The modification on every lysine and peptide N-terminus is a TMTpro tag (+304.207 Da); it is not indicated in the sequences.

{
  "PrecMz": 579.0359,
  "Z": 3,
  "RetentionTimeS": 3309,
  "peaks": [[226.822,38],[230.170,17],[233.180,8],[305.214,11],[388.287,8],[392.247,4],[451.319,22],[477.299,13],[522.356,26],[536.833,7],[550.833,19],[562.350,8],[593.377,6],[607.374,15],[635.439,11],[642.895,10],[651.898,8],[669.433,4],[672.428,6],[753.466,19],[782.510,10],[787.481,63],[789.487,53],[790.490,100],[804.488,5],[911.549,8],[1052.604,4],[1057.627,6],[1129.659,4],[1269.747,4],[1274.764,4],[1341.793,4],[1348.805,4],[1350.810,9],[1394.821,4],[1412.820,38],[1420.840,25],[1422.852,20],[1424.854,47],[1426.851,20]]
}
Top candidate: SKEFIAK
Reliability: 99%
Modified residues: only the fixed ones
Theoretical neutral mass: 1734.0861 Da
Mass error: -0.2 ppm
Share of listed intensity explained: 22%
Backbone bonds with an ion: 6 of 6
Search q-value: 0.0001
From protein: Putative hydrolase (Bd0978, Q6MP85)
Protein positions: 212-218
Organism: Bdellovibrio bacteriovorus
Observed mass: 1734.086 Da
Marked peaks:
ion	m/z
intact tag	305.214
b1+	392.247
y1+	451.319
b3++	477.299
y2+	522.356
b4++	550.833
b5++	607.374
y3+	635.439
b6++	642.895
y6++	672.428
y4+	782.510
y5+	911.549

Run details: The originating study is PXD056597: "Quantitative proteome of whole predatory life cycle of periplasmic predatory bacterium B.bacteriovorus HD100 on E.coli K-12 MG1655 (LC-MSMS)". The sample comes from Bdellovibrio bacteriovorus HD100. Recorded for this sample: strain: HD100 and K-12 MG1655; material: cell pellet; genotype: wild type; medium: Ca/HEPES buffer. Protease for the digest: trypsin. MS instrument: Orbitrap Fusion Lumos.